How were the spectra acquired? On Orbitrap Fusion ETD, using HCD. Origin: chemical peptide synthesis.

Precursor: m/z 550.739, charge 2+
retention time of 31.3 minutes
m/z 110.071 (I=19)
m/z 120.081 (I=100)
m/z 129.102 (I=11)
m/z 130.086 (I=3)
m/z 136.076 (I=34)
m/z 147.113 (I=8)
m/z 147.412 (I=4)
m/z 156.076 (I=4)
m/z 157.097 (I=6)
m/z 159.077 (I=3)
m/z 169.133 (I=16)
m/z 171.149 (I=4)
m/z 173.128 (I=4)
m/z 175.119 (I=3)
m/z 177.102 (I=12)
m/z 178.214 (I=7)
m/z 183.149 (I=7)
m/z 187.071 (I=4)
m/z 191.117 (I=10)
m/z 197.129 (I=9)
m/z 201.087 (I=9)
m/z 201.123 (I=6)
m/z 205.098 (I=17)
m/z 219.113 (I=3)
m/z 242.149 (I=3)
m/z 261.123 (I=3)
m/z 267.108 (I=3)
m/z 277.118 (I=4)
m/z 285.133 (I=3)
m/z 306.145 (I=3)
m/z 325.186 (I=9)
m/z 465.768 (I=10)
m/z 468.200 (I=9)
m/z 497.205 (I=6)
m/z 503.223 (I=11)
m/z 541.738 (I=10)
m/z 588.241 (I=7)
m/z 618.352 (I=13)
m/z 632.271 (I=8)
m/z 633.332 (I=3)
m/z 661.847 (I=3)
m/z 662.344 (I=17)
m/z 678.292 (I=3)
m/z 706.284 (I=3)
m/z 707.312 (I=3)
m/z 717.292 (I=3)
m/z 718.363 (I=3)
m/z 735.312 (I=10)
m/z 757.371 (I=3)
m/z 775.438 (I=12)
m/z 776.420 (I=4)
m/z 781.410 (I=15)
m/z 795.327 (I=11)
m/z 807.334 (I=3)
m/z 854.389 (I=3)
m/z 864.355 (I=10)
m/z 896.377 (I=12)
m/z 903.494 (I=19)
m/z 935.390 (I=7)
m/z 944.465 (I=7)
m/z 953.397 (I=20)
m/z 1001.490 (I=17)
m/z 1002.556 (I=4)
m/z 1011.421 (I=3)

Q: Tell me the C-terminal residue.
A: It is alanine (A).

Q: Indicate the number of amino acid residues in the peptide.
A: It has 9 residues.

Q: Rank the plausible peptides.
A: FGTYEHFEA, probability 99%

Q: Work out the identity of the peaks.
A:
110.071,imm(H)
120.081,imm(F)
136.076,imm(Y)
159.077,int GT
177.102,a2
201.087,y2-H2O
205.098,b2
267.108,int EH
277.118,int FE
285.133,int HF
306.145,b3
468.200,y8-H2O^2
497.205,b8-H2O^2
503.223,y4
541.738,prec-H2O^2
632.271,y5
707.312,a6
717.292,b6-H2O
735.312,b6
795.327,y6
864.355,b7-H2O
896.377,y7
935.390,y8-H2O
953.397,y8
1011.421,b8